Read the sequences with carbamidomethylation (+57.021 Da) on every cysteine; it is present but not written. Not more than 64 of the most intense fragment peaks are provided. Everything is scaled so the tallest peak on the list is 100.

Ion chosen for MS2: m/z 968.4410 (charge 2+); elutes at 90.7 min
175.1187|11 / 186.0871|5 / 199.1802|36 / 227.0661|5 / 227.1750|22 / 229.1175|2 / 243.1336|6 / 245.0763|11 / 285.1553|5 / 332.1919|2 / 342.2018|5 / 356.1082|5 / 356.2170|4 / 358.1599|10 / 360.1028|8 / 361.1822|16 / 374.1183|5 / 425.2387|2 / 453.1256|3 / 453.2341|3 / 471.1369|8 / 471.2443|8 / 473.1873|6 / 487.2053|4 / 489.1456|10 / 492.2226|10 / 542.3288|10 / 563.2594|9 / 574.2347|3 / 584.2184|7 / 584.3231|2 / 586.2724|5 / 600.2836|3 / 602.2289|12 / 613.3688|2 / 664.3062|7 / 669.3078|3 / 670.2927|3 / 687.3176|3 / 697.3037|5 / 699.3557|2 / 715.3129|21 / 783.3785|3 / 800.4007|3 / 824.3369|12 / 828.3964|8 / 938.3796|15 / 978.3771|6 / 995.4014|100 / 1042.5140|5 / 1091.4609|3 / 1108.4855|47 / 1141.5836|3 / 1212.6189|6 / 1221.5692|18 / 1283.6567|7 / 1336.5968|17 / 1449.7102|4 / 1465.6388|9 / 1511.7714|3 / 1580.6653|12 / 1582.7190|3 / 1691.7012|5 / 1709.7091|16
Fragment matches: y9 at 995.4014; y10 at 1108.4855; a2 at 199.1802; b2 at 227.1750; b6 at 715.3129; y11 at 1221.5692; y12 at 1336.5968; y15 at 1709.7091; y3 at 361.1822; y8 at 938.3796; y14 at 1580.6653; y7 at 824.3369; internal-ED at 245.0763; y1 at 175.1187; internal-IED at 358.1599; internal-EDED at 489.1456; y4 at 492.2226; y13 at 1465.6388; y5 at 563.2594; internal-DED at 360.1028; b4 at 471.2443; b7 at 828.3964; y6 at 664.3062; internal-DEDL at 473.1873; y9-NH3 at 978.3771; internal-IE at 243.1336; internal-LGN at 285.1553; b6-H2O at 697.3037; internal-EDE-H2O at 356.1082; internal-ED-H2O at 227.0661; internal-DLL at 342.2018; internal-EDE at 374.1183; y15-H2O at 1691.7012; internal-IEDE at 487.2053; b3 at 356.2170; a6 at 687.3176; b4-H2O at 453.2341; y10-NH3 at 1091.4609; b5 at 600.2836; a7 at 800.4007; internal-DL at 229.1175
Proposed peptide: IIEDEDLLGNCTAMGER - 99%
Modifications: only the fixed ones; Molecular formula: C78H130N22O31S2; Bond coverage: 14 of 16; Taxon: Ruegeria pomeroyi; Measured neutral mass: 1934.867 Da

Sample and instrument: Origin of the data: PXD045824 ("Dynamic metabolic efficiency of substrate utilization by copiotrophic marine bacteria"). The study's record names Alteromonas macleodii and Ruegeria pomeroyi DSS-3. Sample conditions: strain: DSS-3; material: cells; medium: acetate. The digesting enzyme was trypsin. The instrument was Orbitrap Fusion.